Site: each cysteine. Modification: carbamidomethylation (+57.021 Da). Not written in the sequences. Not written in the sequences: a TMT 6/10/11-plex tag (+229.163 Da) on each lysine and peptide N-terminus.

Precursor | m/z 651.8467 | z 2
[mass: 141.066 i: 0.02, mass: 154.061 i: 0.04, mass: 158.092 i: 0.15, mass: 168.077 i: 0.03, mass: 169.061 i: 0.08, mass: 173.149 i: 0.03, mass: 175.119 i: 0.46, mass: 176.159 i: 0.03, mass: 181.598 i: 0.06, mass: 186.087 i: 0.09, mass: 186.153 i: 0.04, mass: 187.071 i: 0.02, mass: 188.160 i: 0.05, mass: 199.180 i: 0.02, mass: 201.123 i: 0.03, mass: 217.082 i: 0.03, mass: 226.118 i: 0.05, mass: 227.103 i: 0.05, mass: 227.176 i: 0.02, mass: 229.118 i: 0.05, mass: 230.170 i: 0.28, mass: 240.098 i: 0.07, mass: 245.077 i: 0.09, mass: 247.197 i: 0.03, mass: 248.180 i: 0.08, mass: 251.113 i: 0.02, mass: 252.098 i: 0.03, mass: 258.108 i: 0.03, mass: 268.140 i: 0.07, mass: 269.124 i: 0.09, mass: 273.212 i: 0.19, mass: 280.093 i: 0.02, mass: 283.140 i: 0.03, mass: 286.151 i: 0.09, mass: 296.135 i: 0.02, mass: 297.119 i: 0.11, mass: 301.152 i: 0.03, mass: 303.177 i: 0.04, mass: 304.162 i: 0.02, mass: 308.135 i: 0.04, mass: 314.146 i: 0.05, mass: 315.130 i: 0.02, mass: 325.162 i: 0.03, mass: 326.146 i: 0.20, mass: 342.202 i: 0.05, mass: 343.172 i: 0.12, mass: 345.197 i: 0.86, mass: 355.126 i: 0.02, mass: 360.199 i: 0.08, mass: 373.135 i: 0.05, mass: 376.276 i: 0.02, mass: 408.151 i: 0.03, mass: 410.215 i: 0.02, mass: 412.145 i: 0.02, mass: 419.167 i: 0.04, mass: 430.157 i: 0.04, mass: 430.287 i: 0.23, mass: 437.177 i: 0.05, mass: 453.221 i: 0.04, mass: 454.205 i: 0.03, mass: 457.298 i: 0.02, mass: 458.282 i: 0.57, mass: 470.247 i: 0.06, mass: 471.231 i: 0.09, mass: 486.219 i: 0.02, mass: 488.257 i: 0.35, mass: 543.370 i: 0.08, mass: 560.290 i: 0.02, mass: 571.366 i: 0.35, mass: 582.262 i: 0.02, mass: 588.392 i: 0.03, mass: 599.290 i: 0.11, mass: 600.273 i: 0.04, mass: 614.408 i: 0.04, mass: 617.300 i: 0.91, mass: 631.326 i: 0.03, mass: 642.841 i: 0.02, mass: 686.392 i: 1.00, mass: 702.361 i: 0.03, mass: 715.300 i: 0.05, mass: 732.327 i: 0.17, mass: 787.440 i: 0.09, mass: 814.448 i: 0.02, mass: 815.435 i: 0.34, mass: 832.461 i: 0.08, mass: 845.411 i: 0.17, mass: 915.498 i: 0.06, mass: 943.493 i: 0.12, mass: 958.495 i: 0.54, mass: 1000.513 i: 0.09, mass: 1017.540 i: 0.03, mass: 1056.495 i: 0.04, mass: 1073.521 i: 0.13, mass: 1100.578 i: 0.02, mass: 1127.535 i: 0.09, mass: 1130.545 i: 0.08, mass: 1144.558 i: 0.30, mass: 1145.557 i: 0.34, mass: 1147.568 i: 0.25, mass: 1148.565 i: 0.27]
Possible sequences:
1. DIIDEQGQR, 0.99
Modifications: only the fixed ones | Formula: C51[13C]4H92N15[15N]O20 | Backbone bonds with an ion: 8 of 8 | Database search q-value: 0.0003 | Protein match: Ryanodine receptor 2 (Ryr2, B0LPN4) | Protein positions: 3884-3892 | Organism: Rattus norvegicus | Measured neutral mass: 1301.679 Da | Residues the ladder does not order: none
Fragment assignments: 158.09 is y1-NH3, 175.12 is y1, 186.09 is internal QG, 199.18 is internal II-CO, 201.12 is internal ID-CO, 217.08 is internal DE-CO, 227.18 is internal II, 229.12 is internal ID, 230.17 is tag ion, 240.10 is internal EQ-H2O, 245.08 is internal DE, 258.11 is internal EQ, 286.15 is y2-NH3, 297.12 is internal EQG-H2O, 303.18 is y2, 314.15 is internal QGQ, 315.13 is internal EQG, 342.20 is internal IID, 343.17 is y3-NH3, 345.20 is b1, 355.13 is internal DEQ-H2O, 360.20 is y3, 373.14 is internal DEQ, 430.16 is internal DEQG, 430.29 is a2, 458.28 is b2, 470.25 is y4-H2O, 471.23 is y4-NH3, 486.22 is internal IDEQ, 488.26 is y4, 543.37 is a3, 571.37 is b3, 599.29 is y5-H2O, 600.27 is y5-NH3, 617.30 is y5, 642.84 is precursor-H2O++, 686.39 is b4, 715.30 is y6-NH3, 732.33 is y6, 787.44 is a5, 815.44 is b5, 845.41 is y7, 915.50 is a6, 943.49 is b6, 958.50 is y8, 1000.51 is b7

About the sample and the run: The sample was sourced from Rattus norvegicus. Proteolytic enzyme: trypsin. Setup: Orbitrap Fusion, HCD.